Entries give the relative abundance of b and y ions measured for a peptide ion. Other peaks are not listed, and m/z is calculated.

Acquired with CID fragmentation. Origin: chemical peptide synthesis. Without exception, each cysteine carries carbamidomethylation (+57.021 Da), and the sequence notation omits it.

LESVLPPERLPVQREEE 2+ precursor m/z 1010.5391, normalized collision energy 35
330.166,15 [b3]
406.146,1 [y3]
429.234,12 [b4]
500.259,1 [y8^2+]
511.287,3 [b9^2+]
542.318,10 [b5]
562.247,21 [y4]
567.830,5 [b10^2+]
578.309,88 [y9^2+]
616.356,1 [b11^2+]
639.371,7 [b6]
665.890,4 [b12^2+]
690.305,14 [y5]
691.357,14 [y11^2+]
736.424,1 [b7]
739.884,286 [y12^2+]
789.374,18 [y6]
796.426,55 [y13^2+]
807.970,94 [b14^2+]
845.960,16 [y14^2+]
865.467,21 [b8]
872.491,119 [b15^2+]
886.427,122 [y7]
889.476,1000 [y15^2+]
937.013,325 [b16^2+]
953.997,9 [y16^2+]
999.511,54 [y8]
1021.568,26 [b9]
1134.652,46 [b10]
1155.612,68 [y9]
1231.704,2 [b11]
1284.654,4 [y10]
1330.773,25 [b12]
1381.707,8 [y11]
1458.832,26 [b13]
1478.760,50 [y12]
1591.844,3 [y13]

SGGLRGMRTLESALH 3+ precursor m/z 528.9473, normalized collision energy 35
156.077,41 [y1]
202.082,1 [b3]
214.119,1 [y4^2+]
269.161,8 [y2]
315.166,1 [b4]
330.168,1 [b7^2+]
335.182,1 [y6^2+]
340.198,2 [y3]
408.219,15 [b8^2+]
427.230,10 [y4]
458.743,5 [b9^2+]
463.756,1 [y8^2+]
471.267,7 [b5]
515.285,5 [b10^2+]
556.273,5 [y5]
557.787,7 [y10^2+]
579.806,25 [b11^2+]
623.322,18 [b12^2+]
635.838,3 [y11^2+]
658.841,229 [b13^2+]
659.329,229 [b7]
669.357,4 [y6]
692.380,8 [y12^2+]
715.383,1000 [b14^2+]
720.891,1 [y13^2+]
770.404,5 [y7]
815.430,1 [b8]
1029.562,1 [b10]
1114.567,1 [y10]
1158.605,1 [b11]
1270.668,1 [y11]
1316.674,1 [b13]

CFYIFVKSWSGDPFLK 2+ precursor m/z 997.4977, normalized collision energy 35
308.106,36 [b2]
407.265,46 [y3]
471.170,374 [b3]
475.243,5 [y8^2+]
504.318,1000 [y4]
523.262,36 [b8^2+]
584.254,115 [b4]
616.302,25 [b9^2+]
619.345,46 [y5]
632.340,28 [y11^2+]
676.366,119 [y6]
688.329,37 [b11^2+]
705.874,57 [y12^2+]
731.322,275 [b5]
745.842,41 [b12^2+]
762.417,66 [y13^2+]
763.398,220 [y7]
794.369,46 [b13^2+]
830.391,336 [b6]
843.948,136 [y14^2+]
867.903,88 [b14^2+]
917.482,86 [y15^2+]
924.445,154 [b15^2+]
949.478,250 [y8]
958.486,112 [b7]
1036.510,583 [y9]
1045.518,113 [b8]
1164.605,412 [y10]
1231.597,93 [b9]
1263.673,332 [y11]
1318.629,56 [b10]
1375.650,28 [b11]
1410.742,386 [y12]
1490.677,861 [b12]
1523.826,99 [y13]
1587.730,15 [b13]
1686.889,34 [y14]
1734.798,22 [b14]
1847.883,31 [b15]

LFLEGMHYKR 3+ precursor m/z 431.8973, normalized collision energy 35
152.111,1 [y2^2+]
175.119,13 [y1]
261.160,127 [b2]
302.172,6 [y4^2+]
303.214,9 [y2]
374.244,33 [b3]
396.203,64 [y6^2+]
460.724,70 [y7^2+]
466.277,7 [y3]
496.239,1 [b8^2+]
503.286,9 [b4]
517.266,1000 [y8^2+]
560.286,18 [b9^2+]
560.308,18 [b5]
590.800,168 [y9^2+]
603.336,17 [y4]
691.348,2 [b6]
734.377,2 [y5]
791.398,3 [y6]
920.441,1 [y7]

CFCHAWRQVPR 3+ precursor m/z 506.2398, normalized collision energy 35
175.119,31 [y1]
186.124,4 [y3^2+]
250.153,3 [y4^2+]
272.172,27 [y2]
303.102,7 [b4^2+]
308.106,53 [b2]
328.204,81 [y5^2+]
371.240,22 [y3]
421.243,161 [y6^2+]
431.660,15 [b6^2+]
456.762,179 [y7^2+]
468.137,83 [b3]
499.299,60 [y4]
525.291,418 [y8^2+]
573.740,37 [b8^2+]
605.196,1000 [b4]
605.307,1000 [y9^2+]
623.274,48 [b9^2+]
655.400,11 [y5]
671.800,49 [b10^2+]
676.233,35 [b5]
678.841,168 [y10^2+]
841.479,7 [y6]
862.312,9 [b6]
912.516,2 [y7]
1018.413,1 [b7]
1245.540,1 [b9]